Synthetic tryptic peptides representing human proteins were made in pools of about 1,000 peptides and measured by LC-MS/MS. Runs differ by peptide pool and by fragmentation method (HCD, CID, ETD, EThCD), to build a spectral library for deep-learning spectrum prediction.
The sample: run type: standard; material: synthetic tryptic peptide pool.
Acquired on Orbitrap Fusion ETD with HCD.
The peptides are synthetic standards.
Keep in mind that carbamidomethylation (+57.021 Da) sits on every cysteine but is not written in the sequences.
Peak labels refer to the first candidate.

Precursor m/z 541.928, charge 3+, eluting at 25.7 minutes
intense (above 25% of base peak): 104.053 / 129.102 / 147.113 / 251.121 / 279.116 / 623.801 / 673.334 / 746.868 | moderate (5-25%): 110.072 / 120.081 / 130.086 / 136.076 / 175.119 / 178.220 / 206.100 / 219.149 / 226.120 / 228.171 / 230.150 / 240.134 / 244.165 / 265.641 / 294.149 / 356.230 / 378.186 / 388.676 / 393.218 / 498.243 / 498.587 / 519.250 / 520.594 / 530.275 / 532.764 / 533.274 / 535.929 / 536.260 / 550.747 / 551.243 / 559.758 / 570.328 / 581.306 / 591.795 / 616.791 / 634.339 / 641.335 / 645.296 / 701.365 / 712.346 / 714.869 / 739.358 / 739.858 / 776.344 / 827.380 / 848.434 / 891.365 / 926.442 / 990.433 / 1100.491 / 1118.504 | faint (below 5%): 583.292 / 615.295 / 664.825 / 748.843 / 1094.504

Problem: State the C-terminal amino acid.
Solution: Lysine [K].

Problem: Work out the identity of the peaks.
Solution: 147.113 is y1, 294.149 is y2, 393.218 is y3, 530.275 is y4, 265.641 is y4++, 645.296 is y5, 776.344 is y6, 388.676 is y6++, 891.365 is y7, 990.433 is y8, 1118.504 is y9, 559.758 is y9++, 623.801 is y10++, 673.334 is y11++, 746.868 is y12++, 498.243 is y12+++, 279.116 is b2, 378.186 is b3, 634.339 is b5, 848.434 is b7, 1094.504 is b9, 129.102 is y1-H2O, 130.086 is y1-NH3, 230.150 is y2-CH4SO, 581.306 is y5-CH4SO, 712.346 is y6-CH4SO, 827.380 is y7-CH4SO, 926.442 is y8-CH4SO, 1100.491 is y9-H2O, 550.747 is y9-H2O++, 551.243 is y9-NH3++, 591.795 is y10-CH4SO++, 641.335 is y11-CH4SO++, 664.825 is y11-NH3++, 714.869 is y12-CH4SO++, 251.121 is a2, 520.594 is parent-CH4SO+++, 535.929 is parent-H2O+++, 228.171 is int. VK, 356.230 is int. VKQ, 104.053 is immonium M, 110.072 is immonium H, 120.081 is immonium F

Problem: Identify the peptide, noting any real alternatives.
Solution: MFVKQVDMDHVM[Oxidation]K - 0.99